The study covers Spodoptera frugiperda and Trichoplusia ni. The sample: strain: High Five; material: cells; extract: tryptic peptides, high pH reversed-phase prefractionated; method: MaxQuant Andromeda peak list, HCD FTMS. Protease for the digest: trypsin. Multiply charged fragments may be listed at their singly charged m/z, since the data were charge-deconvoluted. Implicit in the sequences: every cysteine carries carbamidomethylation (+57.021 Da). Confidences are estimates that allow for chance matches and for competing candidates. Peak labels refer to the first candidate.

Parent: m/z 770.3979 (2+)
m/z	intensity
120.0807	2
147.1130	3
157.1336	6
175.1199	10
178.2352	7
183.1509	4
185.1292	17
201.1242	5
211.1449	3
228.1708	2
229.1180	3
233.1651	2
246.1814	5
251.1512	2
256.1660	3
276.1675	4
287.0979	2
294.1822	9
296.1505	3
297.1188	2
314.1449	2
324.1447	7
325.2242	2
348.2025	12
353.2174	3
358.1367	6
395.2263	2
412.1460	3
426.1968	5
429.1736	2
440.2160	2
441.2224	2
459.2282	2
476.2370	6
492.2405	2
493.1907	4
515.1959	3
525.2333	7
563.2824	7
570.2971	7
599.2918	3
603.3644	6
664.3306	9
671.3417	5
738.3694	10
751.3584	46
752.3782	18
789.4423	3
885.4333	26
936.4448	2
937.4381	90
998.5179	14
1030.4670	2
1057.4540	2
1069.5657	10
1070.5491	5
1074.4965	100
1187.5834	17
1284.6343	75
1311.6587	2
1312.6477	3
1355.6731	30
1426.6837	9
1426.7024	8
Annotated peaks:
175.1199: y1
492.2405: y4
563.2824: y5
664.3306: y6
751.3584: y7
937.4381: y8
1074.4965: y9
1187.5834: y10
1284.6343: y11
1355.6731: y12
1426.7024: y13
185.1292: b2
256.1660: b3
353.2174: b4
603.3644: b6
789.4423: b7
395.2263: b7++
157.1336: a2
228.1708: a3
325.2242: a4
183.1509: internal PL-CO
211.1449: internal PL
251.1512: internal LH
296.1505: internal HW-CO
324.1447: internal HW
348.2025: internal PLH
Putative IDs:
#1 LAAPLHWSTASTER, 0.99
Formula: C68H106N20O21
Error: -1.9 ppm
Explained intensity: 69%
Bond coverage: 11 of 13
Protein match: Heat shock 70 kDa protein 14 (LOC113505648, A0A7E5WVR9)
Residues: 141-154
Measured neutral mass: 1538.781 Da
Specificity: one end was not made by the enzyme
Order taken from the database: S11-E13